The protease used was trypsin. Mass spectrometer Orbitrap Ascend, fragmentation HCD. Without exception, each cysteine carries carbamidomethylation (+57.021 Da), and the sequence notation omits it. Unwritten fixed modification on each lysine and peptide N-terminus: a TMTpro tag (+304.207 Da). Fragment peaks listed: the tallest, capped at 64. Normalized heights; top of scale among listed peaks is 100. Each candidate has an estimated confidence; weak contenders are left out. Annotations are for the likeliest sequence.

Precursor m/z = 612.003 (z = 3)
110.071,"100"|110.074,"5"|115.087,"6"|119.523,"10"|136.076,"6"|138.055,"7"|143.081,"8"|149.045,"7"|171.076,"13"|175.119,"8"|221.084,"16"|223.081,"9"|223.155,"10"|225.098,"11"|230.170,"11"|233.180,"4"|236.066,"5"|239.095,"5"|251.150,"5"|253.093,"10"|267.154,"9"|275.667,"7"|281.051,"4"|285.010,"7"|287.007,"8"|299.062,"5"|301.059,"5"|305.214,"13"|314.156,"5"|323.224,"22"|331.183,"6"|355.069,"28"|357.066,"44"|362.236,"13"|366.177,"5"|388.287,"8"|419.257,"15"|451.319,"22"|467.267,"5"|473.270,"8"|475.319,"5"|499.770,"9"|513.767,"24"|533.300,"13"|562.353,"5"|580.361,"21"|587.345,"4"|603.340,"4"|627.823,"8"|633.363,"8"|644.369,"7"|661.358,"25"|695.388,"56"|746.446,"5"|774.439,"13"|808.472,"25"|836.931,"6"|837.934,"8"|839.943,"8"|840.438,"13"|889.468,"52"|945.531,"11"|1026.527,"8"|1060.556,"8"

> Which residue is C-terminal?
K = lysine.

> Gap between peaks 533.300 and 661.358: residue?
With a residue mass of 128.059, glutamine (Q) matches the gap of 128.058.

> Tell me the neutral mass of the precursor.
Using (m/z − 1.00728) × 3, the mass is 1832.987 Da.

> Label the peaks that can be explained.
451.319 (y1) | 580.361 (y2) | 695.388 (y3) | 808.472 (y4) | 945.531 (y5) | 473.270 (y5^2) | 1060.556 (y6) | 419.257 (b1) | 533.300 (b2) | 661.358 (b3) | 774.439 (b4) | 889.468 (b5) | 1026.527 (b6) | 513.767 (b6^2) | 627.823 (b8^2) | 562.353 (y2-H2O) | 633.363 (a3) | 746.446 (a4) | 223.155 (int HI-CO) | 225.098 (int DH-CO) | 251.150 (int HI) | 253.093 (int DH) | 366.177 (int IDH) | 110.071 (imm H) | 305.214 (whole tag)

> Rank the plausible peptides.
NNQIDHIDEK
How sure: 0.99